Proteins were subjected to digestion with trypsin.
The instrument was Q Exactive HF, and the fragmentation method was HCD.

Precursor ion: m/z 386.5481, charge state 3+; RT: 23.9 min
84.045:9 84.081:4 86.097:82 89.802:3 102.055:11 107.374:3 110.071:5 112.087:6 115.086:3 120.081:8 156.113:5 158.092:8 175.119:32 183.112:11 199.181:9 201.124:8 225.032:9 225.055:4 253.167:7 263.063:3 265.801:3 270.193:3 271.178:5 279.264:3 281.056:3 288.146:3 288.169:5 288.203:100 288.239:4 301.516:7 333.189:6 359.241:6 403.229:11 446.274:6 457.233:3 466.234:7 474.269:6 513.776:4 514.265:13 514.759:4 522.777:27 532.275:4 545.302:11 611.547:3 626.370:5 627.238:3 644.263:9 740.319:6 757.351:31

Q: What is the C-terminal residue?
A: That is arginine (R).

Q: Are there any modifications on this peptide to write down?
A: None to report.

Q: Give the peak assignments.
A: 84.045 E-H2O immonium | 86.097 L/I immonium | 102.055 E immonium | 112.087 R-NH3 immonium | 158.092 y1-NH3 | 175.119 y1 | 199.181 a2 | 270.193 y2-H2O | 271.178 y2-NH3 | 288.203 y2 | 403.229 y3 | 457.233 y7-H2O^2+ | 466.234 y7^2+ | 513.776 y8-H2O^2+ | 514.265 y4-H2O | 522.777 y8^2+ | 532.275 y4 | 626.370 b5 | 757.351 y6-H2O

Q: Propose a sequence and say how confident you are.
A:
- LLRENEDLR [0.99]

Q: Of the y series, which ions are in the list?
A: y1, y2, y3, y4, y7 and y8.

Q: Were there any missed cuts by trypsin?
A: 1; cleavage was missed after R3.